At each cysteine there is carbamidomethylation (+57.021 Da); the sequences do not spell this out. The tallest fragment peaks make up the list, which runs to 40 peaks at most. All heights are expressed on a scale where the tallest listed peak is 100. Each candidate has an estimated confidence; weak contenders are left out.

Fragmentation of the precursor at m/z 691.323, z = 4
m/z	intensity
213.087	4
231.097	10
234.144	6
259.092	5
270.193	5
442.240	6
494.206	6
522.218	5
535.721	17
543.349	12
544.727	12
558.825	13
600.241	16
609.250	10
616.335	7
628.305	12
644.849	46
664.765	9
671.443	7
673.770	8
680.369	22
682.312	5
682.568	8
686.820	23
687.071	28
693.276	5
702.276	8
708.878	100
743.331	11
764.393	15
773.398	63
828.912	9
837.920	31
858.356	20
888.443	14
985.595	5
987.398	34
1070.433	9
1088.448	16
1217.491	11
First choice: RIGDGEDDETEEGAGDMSQVKPVLSK (confident, 99%)
Modifications: none
Elemental formula: C112H184N32O47S
Theoretical neutral mass: 2761.2712 Da
Source protein: C-Jun-amino-terminal kinase-interacting protein 3 (MAPK8IP3, Q9UPT6)
Stretches of unproven order: R1-I2, G3-D4, G5-E6, S18-V20, P22-L24, S25-K26
Peak labels: y2 at 234.144, y5 at 543.349, y6 at 671.443, y9 at 985.595, y10²⁺ at 558.825, y11²⁺ at 616.335, y12²⁺ at 644.849, y13²⁺ at 680.369, y14²⁺ at 708.878, y15²⁺ at 773.398, y16²⁺ at 837.920, y17²⁺ at 888.443, b2 at 270.193, b4 at 442.240, b6 at 628.305, b7 at 743.331, b8 at 858.356, b9 at 987.398, b9²⁺ at 494.206, b10 at 1088.448, b10²⁺ at 544.727, b11 at 1217.491, b11²⁺ at 609.250, b12²⁺ at 673.770, b13²⁺ at 702.276, y15-H2O²⁺ at 764.393, y16-H2O²⁺ at 828.912, b10-H2O at 1070.433, b10-H2O²⁺ at 535.721, b11-H2O²⁺ at 600.241, b12-H2O²⁺ at 664.765, b13-H2O²⁺ at 693.276, p-H2O⁴⁺ at 686.820, p-NH3⁴⁺ at 687.071, ET-H2O internal at 213.087, ET internal at 231.097, EE internal at 259.092

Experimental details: Derived from Homo sapiens. Spectra were acquired by HCD fragmentation.